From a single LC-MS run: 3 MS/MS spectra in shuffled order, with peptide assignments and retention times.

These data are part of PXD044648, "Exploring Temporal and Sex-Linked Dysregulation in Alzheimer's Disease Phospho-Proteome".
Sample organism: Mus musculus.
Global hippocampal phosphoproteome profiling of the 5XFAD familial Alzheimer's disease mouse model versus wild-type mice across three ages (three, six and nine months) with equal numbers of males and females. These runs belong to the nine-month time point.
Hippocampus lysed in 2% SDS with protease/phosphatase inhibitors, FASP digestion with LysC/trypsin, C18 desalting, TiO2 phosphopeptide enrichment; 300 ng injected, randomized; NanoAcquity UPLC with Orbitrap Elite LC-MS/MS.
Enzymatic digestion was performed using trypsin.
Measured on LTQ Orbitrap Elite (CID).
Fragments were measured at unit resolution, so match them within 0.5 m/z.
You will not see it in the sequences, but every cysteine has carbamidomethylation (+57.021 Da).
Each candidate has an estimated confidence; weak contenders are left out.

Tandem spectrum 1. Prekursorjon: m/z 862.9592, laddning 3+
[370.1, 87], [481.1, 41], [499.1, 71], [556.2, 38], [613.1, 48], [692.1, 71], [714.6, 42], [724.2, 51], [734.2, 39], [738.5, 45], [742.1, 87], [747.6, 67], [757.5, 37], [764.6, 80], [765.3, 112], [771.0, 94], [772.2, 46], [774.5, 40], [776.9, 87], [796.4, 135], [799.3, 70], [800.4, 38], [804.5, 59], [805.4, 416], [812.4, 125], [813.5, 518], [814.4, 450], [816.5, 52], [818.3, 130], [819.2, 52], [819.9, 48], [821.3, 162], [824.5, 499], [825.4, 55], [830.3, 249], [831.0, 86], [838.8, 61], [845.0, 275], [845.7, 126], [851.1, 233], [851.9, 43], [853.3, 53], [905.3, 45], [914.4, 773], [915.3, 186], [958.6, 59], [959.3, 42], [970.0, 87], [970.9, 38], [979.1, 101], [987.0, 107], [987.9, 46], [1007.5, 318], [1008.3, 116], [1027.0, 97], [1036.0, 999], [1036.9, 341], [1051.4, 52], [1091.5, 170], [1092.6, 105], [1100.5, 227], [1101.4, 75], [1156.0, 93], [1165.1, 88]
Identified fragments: 370.1: b_3-H2O, 556.2: b_5-H2O, 692.1: y_10(2+), 799.3: b_8-H2O, 800.4: b_8-H2O+i, 812.4: y_12-H2O(2+) or y_6-H2O, 821.3: y_12(2+), 830.3: y_6, 914.4: y_14(2+), 958.6: y_16-H3PO4(2+), 959.3: y_7, 970.0: y_15-H2O(2+), 979.1: y_15(2+), 987.0: y_17-H3PO4(2+), 1007.5: y_16(2+), 1036.0: y_17(2+), 1051.4: y_18-H3PO4(2+), 1091.5: y_18-H2O(2+) or b_18(2+), 1100.5: y_18(2+), 1165.1: y_19(2+)
Best candidate: EEEEGGEGEEEDT[Phospho]KES[Phospho]EEEEK (confidence 99%)
Recorded at 35.5 min

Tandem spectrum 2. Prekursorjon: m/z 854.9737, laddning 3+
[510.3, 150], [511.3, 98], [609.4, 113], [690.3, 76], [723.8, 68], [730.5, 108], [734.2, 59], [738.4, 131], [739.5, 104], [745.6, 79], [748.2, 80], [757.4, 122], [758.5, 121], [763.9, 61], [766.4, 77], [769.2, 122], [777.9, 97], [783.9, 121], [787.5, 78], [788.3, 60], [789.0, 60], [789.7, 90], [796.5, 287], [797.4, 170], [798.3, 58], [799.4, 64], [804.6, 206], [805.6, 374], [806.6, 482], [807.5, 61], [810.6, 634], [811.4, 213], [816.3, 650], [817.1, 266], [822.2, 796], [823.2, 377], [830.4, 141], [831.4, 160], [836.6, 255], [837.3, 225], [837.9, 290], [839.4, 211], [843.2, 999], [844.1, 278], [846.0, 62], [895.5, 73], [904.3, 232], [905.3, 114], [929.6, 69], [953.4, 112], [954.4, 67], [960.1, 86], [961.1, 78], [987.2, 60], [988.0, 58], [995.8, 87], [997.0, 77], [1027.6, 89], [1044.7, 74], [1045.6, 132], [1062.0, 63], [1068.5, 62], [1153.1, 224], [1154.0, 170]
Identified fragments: 510.3: y_4, 609.4: y_5, 738.4: y_6, 748.2: b_12(2+), 769.2: y_19(3+), 805.6: b_13(2+), 816.3: b_7-NH3, 822.2: precursor-H3PO4(3+), 839.4: y_7, 904.3: b_15-H2O(2+), 953.4: y_8, 954.4: y_8+i, 1027.6: b_17(2+), 1062.0: b_18-H3PO4(2+), 1068.5: y_9, 1153.1: y_19(2+)
Best candidate: EESEDDQNHS[Phospho]DEDNTEVS[Phospho]PVK (confidence 90%); or EES[Phospho]EDDQNHSDEDNTEVS[Phospho]PVK (confidence 10%)
Recorded at 39.8 min

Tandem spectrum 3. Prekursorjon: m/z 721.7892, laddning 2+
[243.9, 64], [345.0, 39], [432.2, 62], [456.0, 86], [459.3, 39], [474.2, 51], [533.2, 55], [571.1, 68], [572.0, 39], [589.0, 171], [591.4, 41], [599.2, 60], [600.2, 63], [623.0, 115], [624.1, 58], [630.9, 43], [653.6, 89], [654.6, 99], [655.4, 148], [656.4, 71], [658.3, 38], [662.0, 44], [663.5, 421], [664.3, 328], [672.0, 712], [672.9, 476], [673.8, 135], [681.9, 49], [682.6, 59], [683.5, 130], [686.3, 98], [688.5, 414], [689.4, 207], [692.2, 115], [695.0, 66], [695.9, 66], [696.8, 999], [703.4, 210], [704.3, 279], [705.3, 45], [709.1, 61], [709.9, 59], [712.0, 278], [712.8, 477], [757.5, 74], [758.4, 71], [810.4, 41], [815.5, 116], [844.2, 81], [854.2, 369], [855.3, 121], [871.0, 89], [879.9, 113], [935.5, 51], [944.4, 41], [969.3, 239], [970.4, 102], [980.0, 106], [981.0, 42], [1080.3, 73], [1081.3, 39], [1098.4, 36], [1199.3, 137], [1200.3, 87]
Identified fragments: 243.9: b_2, 345.0: b_3, 432.2: y_4, 456.0: b_4-H2O, 474.2: b_4, 571.1: b_5-H2O, 589.0: b_5, 599.2: y_5, 600.2: y_11(2+), 686.3: y_6 or b_6, 712.8: precursor-H2O(2+), 844.2: b_8, 854.2: y_8, 855.3: y_8+i, 969.3: y_9, 970.4: y_9+i, 1098.4: y_10, 1199.3: y_11, 1200.3: y_11+i
Best candidate: DQTEDPASS[Phospho]PTSK (confidence 95%)
Recorded at 34.6 min